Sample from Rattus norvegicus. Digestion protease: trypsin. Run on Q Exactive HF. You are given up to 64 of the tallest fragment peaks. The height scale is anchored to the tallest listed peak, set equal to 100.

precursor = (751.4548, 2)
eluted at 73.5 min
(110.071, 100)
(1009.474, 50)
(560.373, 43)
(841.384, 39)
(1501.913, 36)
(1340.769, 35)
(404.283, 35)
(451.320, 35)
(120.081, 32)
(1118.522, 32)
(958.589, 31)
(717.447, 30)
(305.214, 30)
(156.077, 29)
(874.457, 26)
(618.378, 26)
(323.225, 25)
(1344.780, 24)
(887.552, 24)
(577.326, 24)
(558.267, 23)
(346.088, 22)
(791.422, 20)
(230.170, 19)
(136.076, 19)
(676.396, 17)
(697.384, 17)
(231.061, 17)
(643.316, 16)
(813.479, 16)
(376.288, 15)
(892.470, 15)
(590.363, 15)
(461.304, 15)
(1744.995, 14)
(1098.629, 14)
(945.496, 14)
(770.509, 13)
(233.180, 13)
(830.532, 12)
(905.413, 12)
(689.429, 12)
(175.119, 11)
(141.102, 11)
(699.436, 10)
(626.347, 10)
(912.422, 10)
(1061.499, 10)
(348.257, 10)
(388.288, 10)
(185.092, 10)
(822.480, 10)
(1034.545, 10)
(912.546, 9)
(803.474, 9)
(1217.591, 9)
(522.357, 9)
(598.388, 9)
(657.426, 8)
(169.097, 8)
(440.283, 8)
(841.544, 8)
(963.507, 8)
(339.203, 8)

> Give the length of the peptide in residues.
The peptide has 7 residues.

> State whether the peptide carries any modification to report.
Affirmative: a TMTpro tag on the N-terminus and a TMTpro tag on K7.

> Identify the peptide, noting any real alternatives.
(+304.21)-VWVNTFK(+304.21) (confidence 0.99)

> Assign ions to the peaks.
Imm-F = 120.081; intact tag = 305.214; a1 = 376.288; b1 = 404.283; y1 = 451.320; b2 = 590.363; y2 = 598.388; b3 = 689.429; y3 = 699.436; b4 = 803.474; y4 = 813.479; y5 = 912.546; y6 = 1098.629

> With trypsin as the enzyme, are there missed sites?
No missed cleavages.

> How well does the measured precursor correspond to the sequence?
Theoretical m/z = 751.4548, thus error = 0.0 ppm.

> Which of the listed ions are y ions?
y1, y2, y3, y4, y5 and y6.

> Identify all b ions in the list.
b1, b2, b3 and b4.